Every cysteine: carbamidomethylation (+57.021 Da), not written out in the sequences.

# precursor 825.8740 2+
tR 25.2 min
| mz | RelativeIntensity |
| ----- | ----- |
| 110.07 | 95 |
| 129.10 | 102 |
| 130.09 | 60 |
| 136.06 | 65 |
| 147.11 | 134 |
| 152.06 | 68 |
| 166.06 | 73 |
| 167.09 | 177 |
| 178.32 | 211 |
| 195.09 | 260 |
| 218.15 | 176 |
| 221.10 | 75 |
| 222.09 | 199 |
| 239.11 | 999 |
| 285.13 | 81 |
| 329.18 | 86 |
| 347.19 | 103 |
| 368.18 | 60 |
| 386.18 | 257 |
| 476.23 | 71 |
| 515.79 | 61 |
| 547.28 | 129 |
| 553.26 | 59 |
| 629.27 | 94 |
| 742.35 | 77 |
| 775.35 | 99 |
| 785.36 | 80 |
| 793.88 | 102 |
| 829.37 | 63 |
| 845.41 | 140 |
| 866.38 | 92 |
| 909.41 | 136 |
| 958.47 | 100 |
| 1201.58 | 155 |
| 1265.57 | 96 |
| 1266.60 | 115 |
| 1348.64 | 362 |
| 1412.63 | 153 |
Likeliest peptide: THFNELSQM[Oxidation]AEEAK
ID confidence: very high
Precursor error: -1.3 ppm | Explained intensity: 68% | Protein: ATPase 11, plasma membrane-type (AHA11, Q9LV11)
Peaks accounted for:
147.11 y1
218.15 y2
347.19 y3
547.28 y5
909.41 y8
1265.57 y11
1412.63 y12
775.35 y13²⁺
239.11 b2
386.18 b3
629.27 b5
742.35 b6
829.37 b7
129.10 y1-H2O
130.09 y1-NH3
329.18 y3-H2O
1201.58 y11-CH4SO
1348.64 y12-CH4SO
221.10 b2-H2O
368.18 b3-H2O
793.88 prec-CH4SO²⁺
285.13 int HF
110.07 immonium H

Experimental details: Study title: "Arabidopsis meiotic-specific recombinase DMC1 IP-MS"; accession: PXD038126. Sample species: Arabidopsis thaliana. The sample: treatment: anti-FLAG immunoprecipitation. Cleaved with trypsin. The instrument was Orbitrap Fusion Lumos, and the fragmentation method was HCD.